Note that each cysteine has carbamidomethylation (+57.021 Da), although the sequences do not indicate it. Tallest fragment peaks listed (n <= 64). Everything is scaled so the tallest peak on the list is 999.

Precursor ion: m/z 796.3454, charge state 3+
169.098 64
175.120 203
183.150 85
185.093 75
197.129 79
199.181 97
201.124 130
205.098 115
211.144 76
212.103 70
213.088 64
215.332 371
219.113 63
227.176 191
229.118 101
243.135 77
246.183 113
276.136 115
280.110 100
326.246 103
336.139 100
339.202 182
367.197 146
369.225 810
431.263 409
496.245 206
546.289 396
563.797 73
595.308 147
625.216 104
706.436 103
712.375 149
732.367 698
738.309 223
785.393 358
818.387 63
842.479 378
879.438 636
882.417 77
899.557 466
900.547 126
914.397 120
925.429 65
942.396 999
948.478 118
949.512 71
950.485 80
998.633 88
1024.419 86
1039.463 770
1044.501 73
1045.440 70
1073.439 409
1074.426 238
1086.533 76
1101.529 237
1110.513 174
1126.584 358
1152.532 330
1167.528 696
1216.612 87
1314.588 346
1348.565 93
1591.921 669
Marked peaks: 246.183 is y2 +VK | 431.263 is y4 +GQ | 546.289 is y5 +D | 732.367 is y6 +W | 879.438 is y7 +F | 1039.463 is y8 +C | 1110.513 is y9 +A | 1167.528 is y10 +G | 1314.588 is y11 +F | 625.216 is b6 | 738.309 is b7 +I | 942.396 is b9 +GF | 1073.439 is b10 +M | 1348.565 is b13 +FGA | 914.397 is a9 | 1045.440 is a10 | 205.098 is internal GF | 243.135 is internal EI | 276.136 is internal FGA | 336.139 is internal GFM
Assignment: ADHGDEIGFMFGACFWDGQVK [99%]
Formula: C107H147N27O32S2
Theoretical neutral mass: 2386.0147 Da
Intensity explained: 46%
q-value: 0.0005
Source protein: Carboxylic ester hydrolase (ces3, Q1LUZ9)
Observed mass: 2386.014 Da
Stretches of unproven order: A1-E6, G8-F9, G18-Q19, V20-K21

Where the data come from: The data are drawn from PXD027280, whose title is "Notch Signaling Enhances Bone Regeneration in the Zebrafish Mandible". Material from Danio rerio was analysed. Sample details: material: regenerating mandible tissue. Protein cleavage by trypsin. The instrument was Q Exactive HF. Where isotope peaks gave a fragment's charge, it was converted to its singly charged m/z.